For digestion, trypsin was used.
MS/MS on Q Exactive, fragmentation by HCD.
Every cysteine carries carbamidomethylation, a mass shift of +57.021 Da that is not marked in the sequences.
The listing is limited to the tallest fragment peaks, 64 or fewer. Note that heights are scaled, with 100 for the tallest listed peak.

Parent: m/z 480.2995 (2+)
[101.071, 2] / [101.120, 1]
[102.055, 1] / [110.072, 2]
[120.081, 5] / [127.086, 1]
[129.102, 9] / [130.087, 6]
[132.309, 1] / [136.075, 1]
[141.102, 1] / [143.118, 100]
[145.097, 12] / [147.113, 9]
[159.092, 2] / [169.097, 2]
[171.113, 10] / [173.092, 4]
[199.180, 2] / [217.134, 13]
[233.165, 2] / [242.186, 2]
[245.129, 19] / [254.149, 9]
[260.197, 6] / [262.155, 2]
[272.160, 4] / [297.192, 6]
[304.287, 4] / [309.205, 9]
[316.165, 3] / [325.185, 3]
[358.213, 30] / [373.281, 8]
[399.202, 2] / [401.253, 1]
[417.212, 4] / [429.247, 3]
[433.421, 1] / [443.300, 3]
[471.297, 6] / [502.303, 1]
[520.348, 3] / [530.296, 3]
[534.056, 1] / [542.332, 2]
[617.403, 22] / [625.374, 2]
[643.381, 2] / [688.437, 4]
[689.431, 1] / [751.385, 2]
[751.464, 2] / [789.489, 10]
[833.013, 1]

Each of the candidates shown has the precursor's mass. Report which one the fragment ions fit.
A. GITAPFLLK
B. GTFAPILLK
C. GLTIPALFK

A, namely GITAPFLLK. Series b and y, matched ions: 10 for A, 3 for B and 5 for C.

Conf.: 0.99
Peak annotations: y(1) at 147.113; y(2) at 260.197; y(3) at 373.281; y(4) at 520.348; y(5) at 617.403; y(5)++ at 309.205; y(6) at 688.437; y(7) at 789.489; b(2) at 171.113; b(3) at 272.160; y(1)-H2O at 129.102; y(1)-NH3 at 130.087; y(2)-H2O at 242.186; b(3)-H2O at 254.149; b(4)-H2O at 325.185; a(2) at 143.118; p-H2O++ at 471.297; internal-AP-CO at 141.102; internal-TA-CO at 145.097; internal-AP at 169.097; internal-TA at 173.092; internal-PF-CO at 217.134; internal-PF at 245.129; internal-APF at 316.165; internal-PFL at 358.213; internal-TAPF at 417.212; internal-APFL at 429.247; Imm-F at 120.081